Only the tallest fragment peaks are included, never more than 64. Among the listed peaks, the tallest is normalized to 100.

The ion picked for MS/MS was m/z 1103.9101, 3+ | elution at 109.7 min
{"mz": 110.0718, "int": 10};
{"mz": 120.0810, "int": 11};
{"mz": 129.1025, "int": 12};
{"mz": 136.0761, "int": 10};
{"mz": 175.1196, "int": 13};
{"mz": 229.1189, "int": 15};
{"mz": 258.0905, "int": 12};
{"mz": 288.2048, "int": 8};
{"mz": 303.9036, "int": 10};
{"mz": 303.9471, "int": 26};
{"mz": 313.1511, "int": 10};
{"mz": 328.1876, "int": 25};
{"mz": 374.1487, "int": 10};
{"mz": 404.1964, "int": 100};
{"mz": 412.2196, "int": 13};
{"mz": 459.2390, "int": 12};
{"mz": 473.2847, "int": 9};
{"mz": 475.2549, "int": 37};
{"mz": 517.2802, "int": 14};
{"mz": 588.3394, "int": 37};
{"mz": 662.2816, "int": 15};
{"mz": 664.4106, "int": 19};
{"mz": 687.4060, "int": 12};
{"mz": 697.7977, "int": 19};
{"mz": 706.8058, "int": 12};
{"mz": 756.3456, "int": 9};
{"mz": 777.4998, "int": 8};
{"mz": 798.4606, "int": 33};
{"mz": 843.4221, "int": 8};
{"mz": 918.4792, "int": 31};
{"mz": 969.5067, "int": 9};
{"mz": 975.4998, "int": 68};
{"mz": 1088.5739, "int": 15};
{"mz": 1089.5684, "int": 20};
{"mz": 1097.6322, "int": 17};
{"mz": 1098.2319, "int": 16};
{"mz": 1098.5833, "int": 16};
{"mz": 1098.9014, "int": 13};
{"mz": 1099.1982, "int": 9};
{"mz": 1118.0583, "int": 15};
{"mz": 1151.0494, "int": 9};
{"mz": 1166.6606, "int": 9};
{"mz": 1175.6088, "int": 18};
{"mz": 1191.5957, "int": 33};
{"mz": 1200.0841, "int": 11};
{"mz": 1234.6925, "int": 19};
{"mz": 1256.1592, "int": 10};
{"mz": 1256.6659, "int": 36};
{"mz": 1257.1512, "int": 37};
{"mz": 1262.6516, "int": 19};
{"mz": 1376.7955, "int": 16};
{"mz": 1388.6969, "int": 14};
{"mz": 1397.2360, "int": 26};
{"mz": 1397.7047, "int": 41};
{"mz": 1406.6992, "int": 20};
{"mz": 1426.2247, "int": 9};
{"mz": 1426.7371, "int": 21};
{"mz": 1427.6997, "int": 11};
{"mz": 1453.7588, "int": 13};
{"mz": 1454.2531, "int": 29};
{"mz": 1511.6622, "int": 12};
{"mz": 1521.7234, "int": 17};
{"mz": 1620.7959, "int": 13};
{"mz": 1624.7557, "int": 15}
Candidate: LKGC(+57.02)PNEPNFGSLSALVYQHSVIPLALPC(+57.02)K
Probability: 90%
Elemental formula: C149H237N39O42S2; Calculated monoisotopic mass: 3308.7050 Da; Cleavages seen: 9 of 29; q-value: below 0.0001; From protein: Tensin-1 (Tns1, E9Q0S6); Protein positions: 1691-1720; Taxon: Mus musculus; Observed mass: 3308.708 Da; Residues the ladder does not order: L1-C4, P5-E7, P8-L16, V17-Q19, S21-V22, P24-A26, P28-K30
Assigned peaks:
{"mz": 110.0718, "int": 10} imm(H);
{"mz": 120.0810, "int": 11} imm(F);
{"mz": 129.1025, "int": 12} y1-H2O;
{"mz": 136.0761, "int": 10} imm(Y);
{"mz": 175.1196, "int": 13} ?;
{"mz": 229.1189, "int": 15} ?;
{"mz": 258.0905, "int": 12} ?;
{"mz": 288.2048, "int": 8} ?;
{"mz": 303.9036, "int": 10} ?;
{"mz": 303.9471, "int": 26} ?;
{"mz": 313.1511, "int": 10} ?;
{"mz": 328.1876, "int": 25} ?;
{"mz": 374.1487, "int": 10} ?;
{"mz": 404.1964, "int": 100} y3;
{"mz": 412.2196, "int": 13} ?;
{"mz": 459.2390, "int": 12} b4;
{"mz": 473.2847, "int": 9} ?;
{"mz": 475.2549, "int": 37} ?;
{"mz": 517.2802, "int": 14} y4;
{"mz": 588.3394, "int": 37} ?;
{"mz": 662.2816, "int": 15} ?;
{"mz": 664.4106, "int": 19} ?;
{"mz": 687.4060, "int": 12} ?;
{"mz": 697.7977, "int": 19} ?;
{"mz": 706.8058, "int": 12} ?;
{"mz": 756.3456, "int": 9} ?;
{"mz": 777.4998, "int": 8} ?;
{"mz": 798.4606, "int": 33} y7;
{"mz": 843.4221, "int": 8} b16^2+;
{"mz": 918.4792, "int": 31} ?;
{"mz": 969.5067, "int": 9} ?;
{"mz": 975.4998, "int": 68} ?;
{"mz": 1088.5739, "int": 15} ?;
{"mz": 1089.5684, "int": 20} ?;
{"mz": 1097.6322, "int": 17} y10;
{"mz": 1098.2319, "int": 16} parent-NH3^3+;
{"mz": 1098.5833, "int": 16} ?;
{"mz": 1098.9014, "int": 13} ?;
{"mz": 1099.1982, "int": 9} ?;
{"mz": 1118.0583, "int": 15} ?;
{"mz": 1151.0494, "int": 9} ?;
{"mz": 1166.6606, "int": 9} ?;
{"mz": 1175.6088, "int": 18} ?;
{"mz": 1191.5957, "int": 33} b22-NH3^2+;
{"mz": 1200.0841, "int": 11} b22^2+;
{"mz": 1234.6925, "int": 19} y11;
{"mz": 1256.1592, "int": 10} y23^2+;
{"mz": 1256.6659, "int": 36} ?;
{"mz": 1257.1512, "int": 37} ?;
{"mz": 1262.6516, "int": 19} ?;
{"mz": 1376.7955, "int": 16} ?;
{"mz": 1388.6969, "int": 14} b26-NH3^2+;
{"mz": 1397.2360, "int": 26} b26^2+;
{"mz": 1397.7047, "int": 41} ?;
{"mz": 1406.6992, "int": 20} ?;
{"mz": 1426.2247, "int": 9} y26^2+;
{"mz": 1426.7371, "int": 21} y26^2+ M+1;
{"mz": 1427.6997, "int": 11} ?;
{"mz": 1453.7588, "int": 13} b27^2+;
{"mz": 1454.2531, "int": 29} b27^2+ M+1;
{"mz": 1511.6622, "int": 12} ?;
{"mz": 1521.7234, "int": 17} ?;
{"mz": 1620.7959, "int": 13} ?;
{"mz": 1624.7557, "int": 15} ?
Likely interfering peptide: DIVFLVDGSSSLGPSNFNAIR (2+, m/z 1104.57): y1 175.1196, b2 229.1189, y2 288.2048, b3 328.1876, y4 473.2847, b4 475.2549, b5 588.3394, b6 687.4060, y8 918.4792, y9 975.4998, y11 1175.6088, y12 1262.6516, y14 1406.6992, y15 1521.7234, y16 1620.7959

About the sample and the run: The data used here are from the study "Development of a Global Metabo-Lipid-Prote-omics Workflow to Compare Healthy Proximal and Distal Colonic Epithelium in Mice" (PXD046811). Sample source (organism): Mus musculus. Sample conditions: genotype: wild type; health: healthy. The proteins had been digested by trypsin. MS/MS on Q Exactive HF-X, fragmentation by HCD.